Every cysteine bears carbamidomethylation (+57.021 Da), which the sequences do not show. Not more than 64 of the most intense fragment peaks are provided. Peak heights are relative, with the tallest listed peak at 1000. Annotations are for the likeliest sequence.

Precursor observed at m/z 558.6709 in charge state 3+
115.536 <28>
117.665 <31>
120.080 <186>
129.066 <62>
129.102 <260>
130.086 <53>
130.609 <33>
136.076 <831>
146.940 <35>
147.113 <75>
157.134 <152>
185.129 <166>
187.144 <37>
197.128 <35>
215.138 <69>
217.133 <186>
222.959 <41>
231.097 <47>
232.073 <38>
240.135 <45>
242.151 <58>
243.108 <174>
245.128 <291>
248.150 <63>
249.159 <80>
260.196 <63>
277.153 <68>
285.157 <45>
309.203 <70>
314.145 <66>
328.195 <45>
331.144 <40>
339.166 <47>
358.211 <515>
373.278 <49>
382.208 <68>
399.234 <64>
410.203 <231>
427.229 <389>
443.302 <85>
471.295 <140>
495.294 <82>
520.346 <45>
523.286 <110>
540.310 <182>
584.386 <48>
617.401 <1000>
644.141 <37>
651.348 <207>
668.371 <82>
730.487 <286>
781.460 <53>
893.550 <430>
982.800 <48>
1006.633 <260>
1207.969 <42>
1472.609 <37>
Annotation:
m/z 120.080: imm. F
m/z 129.066: internal AG
m/z 129.102: y1-H2O+
m/z 130.086: y1-NH3+
m/z 136.076: imm. Y
m/z 147.113: y1+
m/z 157.134: a2+
m/z 185.129: b2+
m/z 187.144: y3++
m/z 217.133: internal PF-CO
m/z 242.151: internal LQ
m/z 243.108: internal AGN
m/z 245.128: internal PF
m/z 249.159: internal LY-CO
m/z 260.196: y2+
m/z 277.153: internal LY
m/z 285.157: internal GNL
m/z 309.203: y5++
m/z 314.145: internal AAGN
m/z 358.211: internal LPF
m/z 373.278: y3+
m/z 399.234: a5+
m/z 410.203: b5-NH3+
m/z 427.229: b5+
m/z 471.295: internal LPFL
m/z 520.346: y4+
m/z 523.286: b6-NH3+
m/z 540.310: b6+
m/z 617.401: y5+
m/z 651.348: b7-NH3+
m/z 668.371: b7+
m/z 730.487: y6+
m/z 781.460: b8+
m/z 893.550: y7+
m/z 1006.633: y8+
Interpretation: IAAGNLQLYLPFLLK
Confidence: confident, 99%
Monoisotopic mass: 1672.9916 Da
Error: -0.4 ppm
Intensity explained: 87%
Bonds covered: 11 of 14
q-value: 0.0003
Organism: Nematostella vectensis
Precursor neutral mass: 1672.991 Da

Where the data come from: The sample derives from Nematostella vectensis. Digestion was done with trypsin. Spectra were acquired on Q Exactive. Multiply charged fragments may be listed at their singly charged m/z, since the data were charge-deconvoluted.